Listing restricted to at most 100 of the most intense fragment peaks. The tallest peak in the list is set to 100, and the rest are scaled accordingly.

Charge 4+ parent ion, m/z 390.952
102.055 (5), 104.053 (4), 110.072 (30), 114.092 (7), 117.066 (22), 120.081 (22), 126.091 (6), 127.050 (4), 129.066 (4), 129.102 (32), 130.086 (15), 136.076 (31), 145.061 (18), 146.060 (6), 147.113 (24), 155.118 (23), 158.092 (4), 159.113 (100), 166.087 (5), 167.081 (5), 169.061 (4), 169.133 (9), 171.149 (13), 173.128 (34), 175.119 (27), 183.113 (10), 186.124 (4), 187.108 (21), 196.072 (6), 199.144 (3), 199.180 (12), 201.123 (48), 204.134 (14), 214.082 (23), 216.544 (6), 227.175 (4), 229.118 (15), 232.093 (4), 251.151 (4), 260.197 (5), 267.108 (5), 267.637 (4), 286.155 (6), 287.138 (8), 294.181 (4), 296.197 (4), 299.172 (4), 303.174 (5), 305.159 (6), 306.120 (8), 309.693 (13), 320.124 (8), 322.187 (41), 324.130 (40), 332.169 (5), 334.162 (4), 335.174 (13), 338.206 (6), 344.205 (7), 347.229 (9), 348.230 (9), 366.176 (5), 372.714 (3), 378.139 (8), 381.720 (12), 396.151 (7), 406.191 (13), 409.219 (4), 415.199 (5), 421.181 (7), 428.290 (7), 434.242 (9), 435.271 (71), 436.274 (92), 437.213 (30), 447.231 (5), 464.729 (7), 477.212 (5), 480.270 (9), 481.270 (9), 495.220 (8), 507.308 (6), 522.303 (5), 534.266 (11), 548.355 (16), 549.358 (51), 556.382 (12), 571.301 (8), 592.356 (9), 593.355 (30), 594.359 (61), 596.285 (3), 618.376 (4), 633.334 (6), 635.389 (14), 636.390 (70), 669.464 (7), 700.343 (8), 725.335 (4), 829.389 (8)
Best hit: DAHIPVVEEHVMGK, 99%
Mods: none; Calculated mass: 1559.7766 Da; Explained intensity: 22%; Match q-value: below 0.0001; From protein: Microtubule-associated protein 2 (MAP2, P11137); Protein's organism: Homo sapiens
Annotation: imm(E) = 102.06 | imm(M) = 104.05 | imm(H) = 110.07 | y1-H2O = 129.10 | y1-NH3 = 130.09 | y1 = 147.11 | b2-H2O = 169.06 | y2-H2O = 186.12 | y2-NH3 = 187.11 | y2 = 204.13 | b5^2 = 267.64 | y5^2 = 286.16 | b3-H2O = 306.12 | b3 = 324.13 | y3 = 335.17 | y7-H2O^2 = 406.19 | a4 = 409.22 | y7^2 = 415.20 | y4 = 434.24 | b4 = 437.21 | y8^2 = 464.73 | b5 = 534.27 | y5 = 571.30 | b6 = 633.33 | y6 = 700.34 | y7 = 829.39

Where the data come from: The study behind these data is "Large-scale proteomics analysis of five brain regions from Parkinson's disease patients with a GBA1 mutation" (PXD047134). The sample is from Homo sapiens. The proteins had been digested by trypsin. Acquisition details: instrument Q Exactive HF, fragmentation HCD.